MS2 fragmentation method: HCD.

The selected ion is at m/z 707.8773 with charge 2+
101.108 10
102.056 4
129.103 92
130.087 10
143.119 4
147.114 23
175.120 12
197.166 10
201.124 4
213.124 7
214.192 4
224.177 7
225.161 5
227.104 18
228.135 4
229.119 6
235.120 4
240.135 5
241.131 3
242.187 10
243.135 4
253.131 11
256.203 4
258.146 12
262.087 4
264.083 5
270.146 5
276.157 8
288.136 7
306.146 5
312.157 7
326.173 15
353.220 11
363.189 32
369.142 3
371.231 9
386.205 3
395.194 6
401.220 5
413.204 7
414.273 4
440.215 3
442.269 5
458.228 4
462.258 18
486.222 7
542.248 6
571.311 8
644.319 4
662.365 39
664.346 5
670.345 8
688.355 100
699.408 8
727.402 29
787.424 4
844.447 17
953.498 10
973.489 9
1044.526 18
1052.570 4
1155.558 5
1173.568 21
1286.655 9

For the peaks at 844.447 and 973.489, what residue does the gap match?
The residue matching the gap of 129.042 is glutamate (E), residue mass 129.043.

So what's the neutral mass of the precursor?
1413.740 Da, calculated as (m/z − 1.00728) × 2.

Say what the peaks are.
101.108 a1; 102.056 imm(E); 129.103 y1-H2O; 130.087 y1-NH3; 147.114 y1; 201.124 EV-CO internal; 214.192 a2; 224.177 b2-H2O; 225.161 b2-NH3; 227.104 PE internal; 229.119 EV internal; 242.187 b2; 243.135 LE internal; 258.146 y2-H2O; 276.157 y2; 326.173 VPE internal; 353.220 b3-H2O; 363.189 y3; 371.231 b3; 413.204 PEVS internal; 414.273 a4; 442.269 b4; 462.258 y4; 542.248 PEVSE internal; 571.311 b5; 670.345 y6-H2O; 688.355 y6; 699.408 a7; 727.402 b7; 787.424 y7; 844.447 y8; 953.498 b9; 973.489 y9; 1044.526 y10; 1052.570 b10; 1155.558 y11-H2O; 1173.568 y11; 1286.655 y12

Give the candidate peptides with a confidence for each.
KLEAEGVPEVSEK
Estimated confidence: 0.99
Close rivals: nothing close

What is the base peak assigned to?
For m/z 688.355, the assignment is y6: the last 6 residues (PEVSEK), charge 1+.

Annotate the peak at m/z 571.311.
mz=571.311; ion=b5; description=the first 5 residues (KLEAE), charge 1+

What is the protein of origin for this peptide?
Glutaredoxin-3 (GLRX3, O76003), residues 67 to 79.

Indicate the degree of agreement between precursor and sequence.
theoretical_mz=707.8748; error=+3.5 ppm.